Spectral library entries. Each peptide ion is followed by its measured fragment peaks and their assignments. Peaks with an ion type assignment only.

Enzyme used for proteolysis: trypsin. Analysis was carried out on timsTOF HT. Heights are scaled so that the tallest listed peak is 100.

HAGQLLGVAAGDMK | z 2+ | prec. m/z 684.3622
278.153;1 = y2
393.183;4 = y3
450.200;2 = y4
479.273;1 = a5
507.267;4 = b5
521.240;2 = y5
592.274;3 = y6
620.350;3 = b6
675.843;2 = prec-NH3 2+
677.372;2 = b7
748.366;5 = y8
776.440;4 = b8
847.478;2 = b9
861.447;3 = y9
974.531;3 = y10
1090.567;2 = b12
1159.611;3 = y12
1367.713;100 = prec
Estimated confidence: 99%